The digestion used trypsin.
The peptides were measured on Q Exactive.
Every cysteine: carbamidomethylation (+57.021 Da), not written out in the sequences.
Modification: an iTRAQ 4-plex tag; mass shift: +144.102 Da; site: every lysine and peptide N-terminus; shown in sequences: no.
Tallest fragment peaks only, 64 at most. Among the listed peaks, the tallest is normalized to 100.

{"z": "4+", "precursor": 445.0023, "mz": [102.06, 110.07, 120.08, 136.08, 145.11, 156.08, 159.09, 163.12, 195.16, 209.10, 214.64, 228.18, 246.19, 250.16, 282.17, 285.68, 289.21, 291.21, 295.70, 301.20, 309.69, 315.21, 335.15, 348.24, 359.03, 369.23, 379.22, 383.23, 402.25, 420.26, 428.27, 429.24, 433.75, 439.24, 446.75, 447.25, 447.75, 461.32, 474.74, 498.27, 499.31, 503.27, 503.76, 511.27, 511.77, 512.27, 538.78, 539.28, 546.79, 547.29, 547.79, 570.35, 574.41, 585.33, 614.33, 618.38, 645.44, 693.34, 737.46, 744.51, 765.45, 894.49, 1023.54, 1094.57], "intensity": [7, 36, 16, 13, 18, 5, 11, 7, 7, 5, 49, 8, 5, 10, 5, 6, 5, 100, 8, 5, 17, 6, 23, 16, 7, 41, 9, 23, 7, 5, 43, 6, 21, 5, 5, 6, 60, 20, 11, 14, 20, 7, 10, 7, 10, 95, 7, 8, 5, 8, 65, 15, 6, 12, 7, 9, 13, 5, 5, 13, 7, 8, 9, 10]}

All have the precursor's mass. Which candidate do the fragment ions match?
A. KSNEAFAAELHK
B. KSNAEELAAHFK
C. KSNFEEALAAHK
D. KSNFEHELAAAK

Answer: C, KSNFEEALAAHK.

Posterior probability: 0.99
Explained peaks:
291.21 y1
512.27 b6^2
547.79 b7^2
447.75 b5^2
214.64 y2^2
428.27 y2
110.07 immonium H
383.23 b4^2
499.31 y3
145.11 whole tag
309.69 b3^2
120.08 immonium F
570.35 y4
250.16 y3^2
1094.57 b7
503.76 b6-17^2
618.38 b3
1023.54 b6
894.49 b5
539.28 b7-17^2
102.06 immonium E
538.78 b7-18^2
765.45 b4
503.27 b6-18^2
285.68 y4^2
209.10 internal AH
737.46 a4
439.24 b5-17^2